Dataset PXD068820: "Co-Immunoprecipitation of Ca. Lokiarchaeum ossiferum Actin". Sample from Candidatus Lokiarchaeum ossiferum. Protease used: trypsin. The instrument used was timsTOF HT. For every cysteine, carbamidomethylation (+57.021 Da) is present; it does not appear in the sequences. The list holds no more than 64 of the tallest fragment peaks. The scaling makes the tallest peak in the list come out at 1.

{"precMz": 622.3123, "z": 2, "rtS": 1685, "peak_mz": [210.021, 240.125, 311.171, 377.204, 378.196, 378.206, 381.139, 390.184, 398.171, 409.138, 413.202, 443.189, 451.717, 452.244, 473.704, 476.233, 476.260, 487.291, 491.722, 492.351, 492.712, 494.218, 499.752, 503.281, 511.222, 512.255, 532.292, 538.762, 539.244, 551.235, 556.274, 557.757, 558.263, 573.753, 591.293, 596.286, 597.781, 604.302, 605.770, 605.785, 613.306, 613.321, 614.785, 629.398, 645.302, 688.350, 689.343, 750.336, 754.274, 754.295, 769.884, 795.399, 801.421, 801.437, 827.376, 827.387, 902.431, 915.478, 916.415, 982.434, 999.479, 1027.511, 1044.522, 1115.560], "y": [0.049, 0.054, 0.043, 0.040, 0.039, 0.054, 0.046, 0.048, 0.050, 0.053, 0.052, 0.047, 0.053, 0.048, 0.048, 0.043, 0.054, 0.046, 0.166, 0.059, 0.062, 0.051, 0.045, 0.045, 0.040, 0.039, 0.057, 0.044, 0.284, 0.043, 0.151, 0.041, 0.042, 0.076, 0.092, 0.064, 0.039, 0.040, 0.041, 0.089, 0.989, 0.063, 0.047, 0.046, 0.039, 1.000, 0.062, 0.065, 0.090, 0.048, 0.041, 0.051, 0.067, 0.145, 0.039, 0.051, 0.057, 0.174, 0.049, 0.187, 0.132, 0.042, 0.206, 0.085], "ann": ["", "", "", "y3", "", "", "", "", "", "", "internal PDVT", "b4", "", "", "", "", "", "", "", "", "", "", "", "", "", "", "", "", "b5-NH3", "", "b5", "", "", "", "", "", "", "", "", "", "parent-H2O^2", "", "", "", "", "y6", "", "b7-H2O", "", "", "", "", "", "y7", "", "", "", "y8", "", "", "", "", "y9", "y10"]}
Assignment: QAENLPDVTEK
Probability correct: 0.99
Modifications: none
Molecular formula: C52H86N14O21
Mass error: +0.7 ppm
Bonds covered: 6 of 10
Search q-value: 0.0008